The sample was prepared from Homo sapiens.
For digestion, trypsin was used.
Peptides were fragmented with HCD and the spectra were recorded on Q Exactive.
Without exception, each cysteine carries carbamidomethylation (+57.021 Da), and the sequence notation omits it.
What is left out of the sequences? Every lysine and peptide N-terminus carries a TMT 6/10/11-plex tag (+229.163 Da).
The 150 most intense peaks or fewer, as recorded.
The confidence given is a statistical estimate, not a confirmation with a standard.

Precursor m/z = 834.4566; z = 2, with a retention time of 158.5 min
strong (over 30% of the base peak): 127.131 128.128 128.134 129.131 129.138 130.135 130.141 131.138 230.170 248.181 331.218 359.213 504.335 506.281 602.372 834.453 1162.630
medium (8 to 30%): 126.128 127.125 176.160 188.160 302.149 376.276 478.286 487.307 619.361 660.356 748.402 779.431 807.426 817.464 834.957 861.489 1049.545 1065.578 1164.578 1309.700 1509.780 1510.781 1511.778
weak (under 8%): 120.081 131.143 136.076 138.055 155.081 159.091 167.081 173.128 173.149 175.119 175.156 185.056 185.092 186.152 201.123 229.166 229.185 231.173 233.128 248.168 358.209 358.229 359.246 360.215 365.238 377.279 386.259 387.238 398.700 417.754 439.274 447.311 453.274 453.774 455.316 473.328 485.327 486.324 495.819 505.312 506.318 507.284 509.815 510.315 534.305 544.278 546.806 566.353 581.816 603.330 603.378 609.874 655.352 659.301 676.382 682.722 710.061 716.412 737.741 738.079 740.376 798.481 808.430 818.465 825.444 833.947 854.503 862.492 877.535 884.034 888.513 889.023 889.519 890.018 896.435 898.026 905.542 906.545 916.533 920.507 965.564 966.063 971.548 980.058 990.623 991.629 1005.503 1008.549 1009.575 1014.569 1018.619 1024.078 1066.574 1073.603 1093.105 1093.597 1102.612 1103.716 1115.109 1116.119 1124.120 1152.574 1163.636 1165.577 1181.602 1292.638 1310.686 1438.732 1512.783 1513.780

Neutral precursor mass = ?
In daltons, 1666.899, from (m/z − 1.00728) × 2.

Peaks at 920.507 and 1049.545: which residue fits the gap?
The spacing comes out at 129.038. That corresponds to glutamate (E), residue mass 129.043.

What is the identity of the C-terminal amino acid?
That is lysine (K).

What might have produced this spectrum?
* EFPGFLEN(deam)QK [0.99]

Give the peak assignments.
120.081  immonium F
126.128  reporter
127.125  reporter
127.131  reporter
128.128  reporter
128.134  reporter
129.131  reporter
129.138  reporter
130.135  reporter
130.141  reporter
131.138  reporter
131.143  reporter
155.081  internal PG
230.170  tag ion
231.173  tag ion+i
302.149  internal FPG
331.218  a1
359.213  b1
359.246  y1-NH3
360.215  b1+i
376.276  y1
377.279  y1+i
478.286  a2
486.324  y2-H2O
487.307  y2-NH3
504.335  y2
506.281  b2
507.284  b2+i
544.278  internal PGFLE
581.816  y8²⁺
603.330  b3
619.361  y3
655.352  y9²⁺
659.301  internal PGFLEN(deam)
660.356  b4
748.402  y4
779.431  a5
807.426  b5
808.430  b5+i
825.444  p-H2O²⁺
834.453  p²⁺
834.957  p²⁺+i
861.489  y5
862.492  y5+i
920.507  b6
1008.549  y6
1049.545  b7
1065.578  y7
1066.574  y7+i
1162.630  y8
1163.636  y8+i
1164.578  b8
1165.577  b8+i
1292.638  b9
1309.700  y9